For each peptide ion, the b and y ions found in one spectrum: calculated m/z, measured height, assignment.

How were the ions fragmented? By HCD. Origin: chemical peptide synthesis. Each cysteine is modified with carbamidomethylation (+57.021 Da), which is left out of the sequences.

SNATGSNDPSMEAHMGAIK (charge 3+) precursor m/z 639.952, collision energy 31
202.082,100.0 "b_2";
586.284,81.2 "y_11^2";
1171.560,45.0 "y_11";
772.845,37.6 "y_15^2";
273.119,32.8 "b_3";
656.355,30.5 "y_6";
147.113,29.6 "y_1";
823.369,24.0 "y_16^2";
727.392,17.8 "y_7";
856.435,17.2 "y_8";
744.334,16.9 "y_14^2";
388.255,15.9 "y_4";
700.818,14.6 "y_13^2";
643.797,13.5 "y_12^2";
987.475,12.6 "y_9";
1074.507,11.4 "y_10";
260.197,10.9 "y_2";
519.296,9.8 "y_5";
494.241,6.9 "y_9^2";
328.681,5.0 "y_6^2"

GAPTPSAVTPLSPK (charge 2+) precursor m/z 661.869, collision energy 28
498.790,100.0 "y_10^2";
996.572,90.1 "y_10";
597.840,42.2 "y_12^2";
327.166,14.5 "b_4";
642.382,10.5 "y_6";
899.520,10.4 "y_9";
541.334,9.8 "y_5";
812.488,8.2 "y_8";
741.451,8.2 "y_7";
1097.620,8.0 "y_11";
244.166,5.7 "y_2";
549.314,5.1 "y_11^2";
226.119,5.0 "b_3";
1194.673,2.8 "y_12";
331.198,2.6 "y_3";
633.359,1.4 "y_13^2";
681.357,1.3 "b_8";
129.066,1.2 "b_2";
582.288,1.2 "b_7";
1079.573,1.0 "b_12";
147.113,1.0 "y_1";
782.404,0.9 "b_9";
511.251,0.3 "b_6";
424.219,0.3 "b_5"

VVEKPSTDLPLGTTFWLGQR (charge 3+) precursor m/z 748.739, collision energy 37
1065.548,100.0 "y_9";
659.362,79.6 "y_5";
806.431,75.6 "y_6";
360.199,72.0 "y_3";
969.525,66.0 "b_9";
473.283,61.8 "y_4";
856.441,56.0 "b_8";
199.144,45.7 "b_2";
907.478,42.1 "y_7";
175.119,36.8 "y_1";
1178.632,31.5 "y_10";
1275.684,28.3 "y_11";
1008.526,25.3 "y_8";
328.187,14.5 "b_3";
303.178,9.7 "y_2";
428.724,7.8 "b_8^2";
971.520,6.7 "b_18^2";
485.266,6.0 "b_9^2";
533.793,5.6 "b_10^2";
638.346,4.7 "y_11^2";
553.334,4.6 "b_5";
741.414,3.8 "b_7";
590.335,1.9 "b_11^2";
1388.769,1.4 "y_12"

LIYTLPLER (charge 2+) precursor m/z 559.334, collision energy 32
891.493,100.0 "y_7";
514.298,63.3 "y_4";
728.430,35.9 "y_6";
227.175,35.9 "b_2";
627.382,21.1 "y_5";
175.119,10.5 "y_1";
1004.578,3.6 "y_8";
491.286,3.4 "b_4";
257.653,3.2 "y_4^2";
314.195,2.8 "y_5^2";
390.239,2.7 "b_3";
446.250,1.5 "y_7^2";
417.246,1.4 "y_3";
304.162,1.0 "y_2";
604.370,0.2 "b_5"

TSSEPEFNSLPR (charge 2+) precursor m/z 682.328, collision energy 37
959.495,100.0 "y_8";
733.399,36.3 "y_6";
189.087,24.5 "b_2";
272.172,23.3 "y_2";
862.442,17.2 "y_7";
586.331,15.9 "y_5";
480.251,13.0 "y_8^2";
472.288,11.1 "y_4";
1175.569,9.8 "y_10";
385.256,5.4 "y_3";
175.119,5.1 "y_1";
1088.537,4.7 "y_9";
276.119,3.4 "b_3";
405.162,1.3 "b_4";
1262.601,1.0 "y_11";
367.203,0.2 "y_6^2"

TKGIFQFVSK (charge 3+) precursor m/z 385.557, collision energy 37
234.145,100.0 "y_2";
147.113,47.3 "y_1";
333.213,25.2 "y_3";
230.150,21.1 "b_2";
480.282,15.1 "y_4";
400.255,14.1 "b_4";
287.171,10.2 "b_3";
547.324,3.6 "b_5";
608.340,2.7 "y_5"

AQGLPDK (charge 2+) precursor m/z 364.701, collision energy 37
359.193,100.0 "y_3";
262.140,49.9 "y_2";
147.113,39.6 "y_1";
200.103,12.1 "b_2";
529.298,6.8 "y_5";
257.124,6.0 "b_3";
472.277,2.1 "y_4"

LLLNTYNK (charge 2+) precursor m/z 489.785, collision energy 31
752.394,100.0 "y_6";
227.175,43.1 "b_2";
639.310,32.1 "y_5";
865.478,19.7 "y_7";
261.156,16.1 "y_2";
525.267,13.8 "y_4";
147.113,11.1 "y_1";
424.219,7.2 "y_3";
376.701,2.0 "y_6^2";
340.259,1.5 "b_3";
433.243,1.4 "y_7^2";
263.137,1.2 "y_4^2"

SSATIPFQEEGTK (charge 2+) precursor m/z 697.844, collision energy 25
935.447,100.0 "y_8";
347.156,13.4 "b_4";
468.227,9.2 "y_8^2";
460.240,8.4 "b_5";
1048.531,7.5 "y_9";
691.326,7.3 "y_6";
1149.579,4.1 "y_10";
147.113,3.1 "y_1";
838.394,3.1 "y_7";
175.071,2.1 "b_2";
524.769,2.0 "y_9^2";
434.225,2.0 "y_4";
563.267,1.6 "y_5";
246.108,1.2 "b_3"

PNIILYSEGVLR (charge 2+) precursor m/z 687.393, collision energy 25
936.515,100.0 "y_8";
823.431,81.2 "y_7";
325.187,76.9 "b_3";
1049.599,73.4 "y_9";
212.103,53.8 "b_2";
438.271,47.8 "b_4";
660.367,35.7 "y_6";
1162.683,30.2 "y_10";
551.355,24.4 "b_5";
714.419,10.5 "b_6";
1276.726,9.7 "y_11";
444.293,9.2 "y_4";
573.336,6.9 "y_5";
175.119,4.2 "y_1";
288.203,3.9 "y_2";
801.451,3.1 "b_7";
930.493,2.2 "b_8";
1199.667,1.5 "b_11";
1086.583,1.0 "b_10";
387.271,0.9 "y_3"

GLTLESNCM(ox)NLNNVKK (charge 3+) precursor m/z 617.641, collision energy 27
733.840,100.0 "y_12^2";
840.906,78.8 "y_14^2";
790.382,52.6 "y_13^2";
669.319,43.2 "y_11^2";
171.113,18.9 "b_2";
272.160,17.0 "b_3";
625.803,8.9 "y_10^2";
602.362,6.8 "y_5";
147.113,6.7 "y_1";
275.208,6.5 "y_2";
829.489,5.2 "y_7";
568.781,5.2 "y_9^2";
715.446,2.6 "y_6";
488.319,2.5 "y_4";
1136.555,2.1 "y_9";
976.524,2.0 "y_8";
385.245,1.6 "b_4";
514.287,1.4 "b_5";
1337.630,1.4 "y_11";
374.276,1.4 "y_3";
1250.598,1.3 "y_10";
1466.673,1.3 "y_12";
852.906,0.6 "b_15^2";
488.766,0.5 "y_8^2"